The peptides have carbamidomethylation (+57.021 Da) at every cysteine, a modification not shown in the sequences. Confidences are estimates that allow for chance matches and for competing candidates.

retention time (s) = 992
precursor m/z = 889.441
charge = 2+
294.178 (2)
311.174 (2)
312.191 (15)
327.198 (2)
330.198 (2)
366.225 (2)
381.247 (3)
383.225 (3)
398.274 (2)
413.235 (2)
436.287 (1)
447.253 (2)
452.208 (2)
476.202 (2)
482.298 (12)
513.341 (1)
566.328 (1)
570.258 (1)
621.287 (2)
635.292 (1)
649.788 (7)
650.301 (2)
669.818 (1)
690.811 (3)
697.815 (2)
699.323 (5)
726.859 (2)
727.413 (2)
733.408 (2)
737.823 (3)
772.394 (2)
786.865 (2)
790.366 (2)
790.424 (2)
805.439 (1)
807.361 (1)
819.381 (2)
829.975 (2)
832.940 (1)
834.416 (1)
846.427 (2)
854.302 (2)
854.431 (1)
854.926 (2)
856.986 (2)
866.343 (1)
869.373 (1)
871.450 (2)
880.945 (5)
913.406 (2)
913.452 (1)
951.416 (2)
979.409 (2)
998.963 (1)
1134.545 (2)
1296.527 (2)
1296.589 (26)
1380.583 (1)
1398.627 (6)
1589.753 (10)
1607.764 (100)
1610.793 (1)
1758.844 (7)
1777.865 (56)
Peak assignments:
* 913.406 = y7
* 1296.589 = y11
* 699.323 = y12(2+)
* 1607.764 = y14
* 381.247 = b4
* 482.298 = b5
* 690.811 = y12-17(2+)
* 1589.753 = y14-18
* 312.191 = int(PLT)
Top candidate: AVPLTPGQTLDM(ox)EAYR (0.90)
Calculated mass: 1776.8716 Da; Protein's organism: Akkermansia muciniphila; Order not shown by the fragments: A1-V2, P3-L4, P6-T9, L10-R16

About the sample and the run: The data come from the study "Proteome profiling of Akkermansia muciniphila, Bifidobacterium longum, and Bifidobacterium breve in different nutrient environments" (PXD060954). Sample from Akkermansia muciniphila ATCC BAA-835. Sample details: strain: ATCC BAA-835; treatment: monoculture; medium: BHI base medium; material: cell pellet; time: 24 h. Proteolytic enzyme: trypsin. MS used: timsTOF Pro.